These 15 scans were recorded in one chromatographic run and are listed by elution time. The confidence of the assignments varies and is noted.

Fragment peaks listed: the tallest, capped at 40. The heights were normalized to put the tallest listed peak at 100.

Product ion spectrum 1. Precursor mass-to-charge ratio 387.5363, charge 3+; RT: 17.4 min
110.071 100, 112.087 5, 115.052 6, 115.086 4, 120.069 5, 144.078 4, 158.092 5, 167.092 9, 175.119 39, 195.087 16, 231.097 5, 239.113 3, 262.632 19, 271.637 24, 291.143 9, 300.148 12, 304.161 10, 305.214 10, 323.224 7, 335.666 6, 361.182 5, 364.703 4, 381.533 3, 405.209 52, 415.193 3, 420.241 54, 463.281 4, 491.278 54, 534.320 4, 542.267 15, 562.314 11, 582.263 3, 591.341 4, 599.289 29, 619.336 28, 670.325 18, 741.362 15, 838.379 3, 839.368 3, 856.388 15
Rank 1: [TMTpro]-N[Deamidated]AAGHTER
Conf.: 0.99
Peak identities: 110.071 imm(H), 112.087 imm(R-NH3), 158.092 y1-NH3, 167.092 int GH-CO, 175.119 y1, 195.087 int GH, 231.097 int TE, 239.113 int HT, 262.632 y4-H2O++, 271.637 y4++, 291.143 y5-H2O++, 300.148 y5++, 304.161 y2, 305.214 intact tag, 335.666 y6++, 381.533 prec-H2O+++, 405.209 y3, 420.241 b1, 463.281 a2, 491.278 b2, 534.320 a3, 542.267 y4, 562.314 b3, 582.263 y5-NH3, 591.341 a4, 599.289 y5, 619.336 b4, 670.325 y6, 741.362 y7

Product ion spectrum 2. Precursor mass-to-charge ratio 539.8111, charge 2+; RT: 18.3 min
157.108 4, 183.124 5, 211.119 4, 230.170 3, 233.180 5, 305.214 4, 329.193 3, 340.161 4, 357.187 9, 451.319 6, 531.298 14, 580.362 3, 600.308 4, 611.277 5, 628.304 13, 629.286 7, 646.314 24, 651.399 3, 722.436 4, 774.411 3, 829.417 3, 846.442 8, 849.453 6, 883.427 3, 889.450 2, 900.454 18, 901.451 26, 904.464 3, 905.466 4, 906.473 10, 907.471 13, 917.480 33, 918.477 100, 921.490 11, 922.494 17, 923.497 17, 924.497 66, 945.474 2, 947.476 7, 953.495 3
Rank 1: RAEAAEK[TMTpro]
Conf.: 0.65
Peak identities: 211.119 b2-NH3, 305.214 intact tag, 329.193 a3, 340.161 b3-NH3, 357.187 b3, 451.319 y1, 531.298 prec-NH3++, 580.362 y2, 600.308 a6, 611.277 b6-NH3, 628.304 b6, 651.399 y3, 722.436 y4

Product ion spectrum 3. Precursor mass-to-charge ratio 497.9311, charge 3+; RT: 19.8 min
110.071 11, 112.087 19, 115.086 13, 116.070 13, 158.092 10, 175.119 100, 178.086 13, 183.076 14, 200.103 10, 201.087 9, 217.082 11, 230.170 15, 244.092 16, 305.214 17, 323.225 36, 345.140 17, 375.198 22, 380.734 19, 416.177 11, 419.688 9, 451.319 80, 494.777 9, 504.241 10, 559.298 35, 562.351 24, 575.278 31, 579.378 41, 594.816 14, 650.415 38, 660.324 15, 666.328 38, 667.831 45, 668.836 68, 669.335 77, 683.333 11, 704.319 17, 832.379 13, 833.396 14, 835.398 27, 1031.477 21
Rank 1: [TMTpro]-RAQQQ[Deamidated]AEAER
Conf.: 0.98
Peak identities: 112.087 imm(R-NH3), 158.092 y1-NH3, 175.119 y1, 305.214 intact tag, 375.198 y3, 494.777 b6++, 504.241 y4, 559.298 b7++, 575.278 y5, 594.816 b8++, 704.319 y6, 832.379 y7, 1031.477 y9

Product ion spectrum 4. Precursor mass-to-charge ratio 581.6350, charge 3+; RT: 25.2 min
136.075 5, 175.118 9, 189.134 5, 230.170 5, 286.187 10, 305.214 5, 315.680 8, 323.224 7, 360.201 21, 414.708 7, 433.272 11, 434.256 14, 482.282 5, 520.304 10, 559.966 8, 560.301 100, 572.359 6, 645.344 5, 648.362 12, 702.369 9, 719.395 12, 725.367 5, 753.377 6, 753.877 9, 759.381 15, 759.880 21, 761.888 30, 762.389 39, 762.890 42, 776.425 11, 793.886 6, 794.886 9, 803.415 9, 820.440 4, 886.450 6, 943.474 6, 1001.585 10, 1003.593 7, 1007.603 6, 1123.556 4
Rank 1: [TMTpro]-GASQAGM[Oxidation]TGYGRPR[Methyl]
Conf.: 0.65
Lower-ranked matches: [TMTpro]-GASQAGM[Oxidation]TGYGR[Methyl]PR, probability 0.25
Peak identities under the best match: 136.075 imm(Y), 189.134 y1, 286.187 y2, 305.214 intact tag, 360.201 y6++, 433.272 b2, 482.282 y4-NH3, 520.304 b3, 560.301 prec-CH4SO+++, 645.344 y5-NH3, 648.362 b4, 702.369 b5-NH3, 719.395 b5, 776.425 b6, 803.415 y7-NH3, 820.440 y7

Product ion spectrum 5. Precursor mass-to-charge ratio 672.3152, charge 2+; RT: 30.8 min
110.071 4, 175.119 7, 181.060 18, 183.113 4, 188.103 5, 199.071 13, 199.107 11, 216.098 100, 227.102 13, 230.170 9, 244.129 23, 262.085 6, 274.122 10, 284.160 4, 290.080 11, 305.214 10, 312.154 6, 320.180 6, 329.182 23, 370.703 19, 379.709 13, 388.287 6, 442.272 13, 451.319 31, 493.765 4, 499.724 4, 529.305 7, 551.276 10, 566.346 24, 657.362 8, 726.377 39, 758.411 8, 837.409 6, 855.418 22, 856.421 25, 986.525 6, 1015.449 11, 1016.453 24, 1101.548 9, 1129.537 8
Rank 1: SQLC[Carbamidomethyl]EC[Carbamidomethyl]DK[TMTpro]
Conf.: 0.99
Peak identities: 188.103 a2, 199.071 b2-NH3, 216.098 b2, 262.085 int C[Carbamidomethyl]E-CO, 274.122 int LC[Carbamidomethyl], 290.080 int C[Carbamidomethyl]E, 305.214 intact tag, 312.154 b3-NH3, 329.182 b3, 451.319 y1, 566.346 y2, 726.377 y3, 837.409 y4-H2O, 855.418 y4, 1015.449 y5

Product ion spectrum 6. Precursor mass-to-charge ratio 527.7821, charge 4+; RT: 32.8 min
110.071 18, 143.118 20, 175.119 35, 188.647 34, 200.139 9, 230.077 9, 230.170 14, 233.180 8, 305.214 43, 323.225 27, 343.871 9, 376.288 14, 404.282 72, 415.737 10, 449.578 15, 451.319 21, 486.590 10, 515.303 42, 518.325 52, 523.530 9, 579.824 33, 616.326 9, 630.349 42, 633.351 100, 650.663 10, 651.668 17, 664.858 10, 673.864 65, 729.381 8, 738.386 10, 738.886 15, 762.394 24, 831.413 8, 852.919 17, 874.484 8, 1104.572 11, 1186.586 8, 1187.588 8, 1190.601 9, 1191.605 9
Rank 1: [TMTpro]-VNDESTE[Methyl]GK[TMTpro]TSYR
Conf.: 0.65
Peak identities: 175.119 y1, 230.077 int ND, 305.214 intact tag, 376.288 a1, 404.282 b1, 449.578 y9+++, 518.325 b2, 523.530 prec-NH3++++, 579.824 y7++, 616.326 b3-NH3, 630.349 y8++, 633.351 b3, 664.858 y9-H2O++, 673.864 y9++, 729.381 y10-H2O++, 738.386 y10++, 738.886 y10++ isotope, 762.394 b4, 831.413 b5-H2O, 852.919 y12++

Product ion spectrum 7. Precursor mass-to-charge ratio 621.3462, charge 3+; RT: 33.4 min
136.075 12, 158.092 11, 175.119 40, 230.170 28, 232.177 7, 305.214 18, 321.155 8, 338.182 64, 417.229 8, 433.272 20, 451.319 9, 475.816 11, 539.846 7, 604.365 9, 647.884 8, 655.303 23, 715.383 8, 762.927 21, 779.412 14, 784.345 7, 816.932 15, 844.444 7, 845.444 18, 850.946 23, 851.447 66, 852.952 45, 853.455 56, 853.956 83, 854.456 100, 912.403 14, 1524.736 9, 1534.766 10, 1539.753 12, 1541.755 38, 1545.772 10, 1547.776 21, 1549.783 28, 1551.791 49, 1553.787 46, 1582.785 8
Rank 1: none found

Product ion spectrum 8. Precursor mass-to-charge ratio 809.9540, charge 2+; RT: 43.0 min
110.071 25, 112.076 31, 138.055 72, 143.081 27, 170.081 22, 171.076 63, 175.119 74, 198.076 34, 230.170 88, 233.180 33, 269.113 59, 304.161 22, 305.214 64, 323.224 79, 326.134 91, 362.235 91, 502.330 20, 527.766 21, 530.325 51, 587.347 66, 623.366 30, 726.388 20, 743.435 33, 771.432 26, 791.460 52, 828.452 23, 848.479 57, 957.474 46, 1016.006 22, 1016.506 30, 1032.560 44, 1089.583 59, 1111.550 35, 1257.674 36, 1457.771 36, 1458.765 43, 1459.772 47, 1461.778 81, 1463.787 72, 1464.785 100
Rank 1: [TMTpro]-GPAGPSGPAGK[TMTpro]D
Conf.: 0.99
Peak identities: 305.214 intact tag, 362.235 b1, 502.330 a3, 530.325 b3, 587.347 b4, 623.366 y3, 743.435 b11++, 771.432 b6, 791.460 y5, 828.452 b7, 848.479 y6, 1032.560 y8, 1089.583 y9, 1257.674 y11

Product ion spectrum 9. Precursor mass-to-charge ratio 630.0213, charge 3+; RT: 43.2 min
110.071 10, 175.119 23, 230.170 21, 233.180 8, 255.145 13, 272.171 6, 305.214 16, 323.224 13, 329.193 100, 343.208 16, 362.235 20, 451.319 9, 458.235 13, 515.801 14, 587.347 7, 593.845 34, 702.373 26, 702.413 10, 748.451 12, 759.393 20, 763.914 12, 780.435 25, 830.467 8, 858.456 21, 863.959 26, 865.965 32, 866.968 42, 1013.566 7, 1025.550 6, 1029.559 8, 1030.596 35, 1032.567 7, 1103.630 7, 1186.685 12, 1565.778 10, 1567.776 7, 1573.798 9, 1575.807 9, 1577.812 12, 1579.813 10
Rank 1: [TMTpro]-GPGADGVPGK[TMTpro]DGPR
Conf.: 0.99
Peak identities: 175.119 y1, 255.145 y2-NH3, 272.171 y2, 305.214 intact tag, 329.193 y3, 362.235 b1, 515.801 y7++, 587.347 b4, 593.845 y9++, 702.373 b5, 702.413 int PGK[TMTpro]D, 759.393 b6, 763.914 y13++, 780.435 b11++, 830.467 a7, 858.456 b7, 1013.566 y7-NH3, 1030.596 y7, 1186.685 y9

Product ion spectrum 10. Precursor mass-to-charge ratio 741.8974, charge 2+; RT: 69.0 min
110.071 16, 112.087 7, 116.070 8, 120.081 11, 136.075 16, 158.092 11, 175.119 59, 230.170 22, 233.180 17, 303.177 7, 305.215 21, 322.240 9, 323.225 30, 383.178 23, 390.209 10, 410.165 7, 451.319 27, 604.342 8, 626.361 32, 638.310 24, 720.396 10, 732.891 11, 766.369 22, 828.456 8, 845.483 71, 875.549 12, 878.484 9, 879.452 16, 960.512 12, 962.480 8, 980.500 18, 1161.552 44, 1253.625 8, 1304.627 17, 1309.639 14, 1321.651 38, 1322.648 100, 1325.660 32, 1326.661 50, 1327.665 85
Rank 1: [TMTpro]-W[Dioxidation]DQLTLSQR
Conf.: 0.90
Peak identities: 112.087 imm(R-NH3), 158.092 y1-NH3, 175.119 y1, 303.177 y2, 305.215 intact tag, 390.209 y3, 604.342 y5, 638.310 b2, 732.891 prec-H2O++, 766.369 b3, 828.456 y7-NH3, 845.483 y7, 879.452 b4, 960.512 y8, 980.500 b5

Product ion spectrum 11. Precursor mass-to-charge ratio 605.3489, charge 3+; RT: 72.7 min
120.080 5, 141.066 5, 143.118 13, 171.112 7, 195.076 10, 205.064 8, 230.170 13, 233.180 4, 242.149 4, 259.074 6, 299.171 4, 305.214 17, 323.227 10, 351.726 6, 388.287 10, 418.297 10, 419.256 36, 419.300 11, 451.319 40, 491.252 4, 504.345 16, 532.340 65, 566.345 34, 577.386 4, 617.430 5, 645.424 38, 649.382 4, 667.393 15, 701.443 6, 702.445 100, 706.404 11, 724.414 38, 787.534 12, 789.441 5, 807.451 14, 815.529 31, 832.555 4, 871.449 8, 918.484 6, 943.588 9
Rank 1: [TMTpro]-NIIGLQM[Oxidation]GTN[Deamidated]K[TMTpro]
Conf.: 0.99
Peak identities: 143.118 int IG-CO, 171.112 int IG, 205.064 int M[Oxidation]G, 242.149 int LQ, 299.171 int GLQ, 305.214 intact tag, 419.256 b1, 451.319 y1, 491.252 y6-H2O++, 504.345 a2, 532.340 b2, 566.345 y2, 617.430 a3, 645.424 b3, 649.382 y3-H2O, 667.393 y3, 702.445 b4, 706.404 y4-H2O, 724.414 y4, 787.534 a5, 807.451 y5-CH4SO, 815.529 b5, 871.449 y5, 943.588 b6

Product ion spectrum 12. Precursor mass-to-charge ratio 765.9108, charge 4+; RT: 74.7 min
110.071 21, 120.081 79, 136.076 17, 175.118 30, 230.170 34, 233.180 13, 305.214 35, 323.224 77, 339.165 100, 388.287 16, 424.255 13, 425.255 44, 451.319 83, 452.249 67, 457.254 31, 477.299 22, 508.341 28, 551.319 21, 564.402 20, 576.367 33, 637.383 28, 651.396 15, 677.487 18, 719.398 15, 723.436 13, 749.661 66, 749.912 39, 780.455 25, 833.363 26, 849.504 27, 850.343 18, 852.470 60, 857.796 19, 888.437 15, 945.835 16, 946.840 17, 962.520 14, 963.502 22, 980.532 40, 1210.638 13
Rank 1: [TMTpro]-TAVFGFETSEAK[TMTpro]GPDGM[Oxidation]ALPRPR selected as M+2
Conf.: 0.35
Lower-ranked matches: [TMTpro]-TAVFGFETSEAK[TMTpro]GPDGMALP[Oxidation]RPR selected as M+2, probability 0.25; [TMTpro]-TAVFGFETSEAK[TMTpro]GPDGMALPRP[Oxidation]R selected as M+2, probability 0.25
Peak identities under the best match: 120.081 imm(F), 175.118 y1, 305.214 intact tag, 425.255 y8-CH4SO++, 457.254 y8++, 477.299 b2, 576.367 b3, 723.436 b4, 780.455 b5, 849.504 y8-CH4SO

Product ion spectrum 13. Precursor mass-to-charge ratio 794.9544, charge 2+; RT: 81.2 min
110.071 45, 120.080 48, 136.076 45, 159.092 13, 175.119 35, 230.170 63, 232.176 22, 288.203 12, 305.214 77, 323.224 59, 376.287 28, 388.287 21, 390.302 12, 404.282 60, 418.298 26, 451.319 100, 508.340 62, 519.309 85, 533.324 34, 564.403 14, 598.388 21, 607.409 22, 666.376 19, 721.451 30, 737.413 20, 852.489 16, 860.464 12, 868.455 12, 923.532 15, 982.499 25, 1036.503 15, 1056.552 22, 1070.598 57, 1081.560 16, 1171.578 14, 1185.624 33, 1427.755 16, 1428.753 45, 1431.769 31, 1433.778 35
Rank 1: [TMTpro]-VN[Deamidated]FAMNVGK[TMTpro]
Conf.: 0.99
Peak identities: 120.080 imm(F), 305.214 intact tag, 376.287 a1, 404.282 b1, 451.319 y1, 508.340 y2, 519.309 b2, 607.409 y3, 666.376 b3, 721.451 y4, 737.413 b4, 852.489 y5, 868.455 b5, 923.532 y6, 982.499 b6, 1070.598 y7, 1081.560 b7, 1185.624 y8

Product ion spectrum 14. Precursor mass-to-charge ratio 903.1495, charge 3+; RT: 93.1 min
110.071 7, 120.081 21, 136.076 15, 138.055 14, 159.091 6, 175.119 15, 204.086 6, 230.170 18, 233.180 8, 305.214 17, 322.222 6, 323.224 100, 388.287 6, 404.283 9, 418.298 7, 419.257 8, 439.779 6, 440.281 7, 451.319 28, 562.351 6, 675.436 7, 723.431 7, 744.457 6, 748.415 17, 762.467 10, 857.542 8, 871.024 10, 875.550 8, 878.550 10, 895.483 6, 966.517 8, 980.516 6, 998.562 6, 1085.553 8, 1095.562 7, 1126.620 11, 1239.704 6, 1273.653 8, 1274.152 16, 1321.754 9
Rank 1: [TMTpro]-NLTDFAEQYSIQDWAK[TMTpro]R[Methyl]
Conf.: 0.15
Lower-ranked matches: [TMTpro]-NLTDFAEQYSIQD[Methyl]WAK[TMTpro]R, probability 0.10
Peak identities under the best match: 120.081 imm(F), 136.076 imm(Y), 159.091 imm(W), 305.214 intact tag, 419.257 b1, 439.779 y4++, 440.281 y4++ isotope, 748.415 b4, 878.550 y4, 895.483 b5, 966.517 b6, 980.516 y13++, 1095.562 b7, 1321.754 y8

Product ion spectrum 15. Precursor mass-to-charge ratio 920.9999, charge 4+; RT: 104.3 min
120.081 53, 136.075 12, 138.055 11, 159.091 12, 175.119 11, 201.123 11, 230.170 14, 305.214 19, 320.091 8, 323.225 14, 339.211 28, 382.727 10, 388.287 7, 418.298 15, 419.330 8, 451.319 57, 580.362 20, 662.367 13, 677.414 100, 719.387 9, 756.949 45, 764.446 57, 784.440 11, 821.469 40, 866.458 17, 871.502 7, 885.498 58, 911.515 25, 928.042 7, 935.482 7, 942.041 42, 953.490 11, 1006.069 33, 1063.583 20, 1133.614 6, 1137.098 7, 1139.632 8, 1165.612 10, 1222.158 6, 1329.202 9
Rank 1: [TMTpro]-IEDGFSLK[TMTpro]E[Methyl]QLQDM[Oxidation]GLVDLFSPEK[TMTpro]
Conf.: 0.70
Peak identities: 120.081 imm(F), 201.123 int SL, 305.214 intact tag, 320.091 int DM[Oxidation]G, 339.211 y3++, 382.727 y4++, 418.298 b1, 451.319 y1, 580.362 y2, 662.367 b3, 677.414 y3, 719.387 b4, 764.446 y4, 821.469 b9++, 866.458 b5, 885.498 b10++, 911.515 y5, 935.482 b6-H2O, 942.041 b11++, 953.490 b6, 1006.069 b12++, 1063.583 b13++, 1137.098 b14++, 1139.632 y7, 1165.612 b15++, 1222.158 b16++, 1329.202 b18++

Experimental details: The sample was prepared from Homo sapiens. The peptides come from proteins digested with trypsin. Setup: Orbitrap Exploris 480, HCD.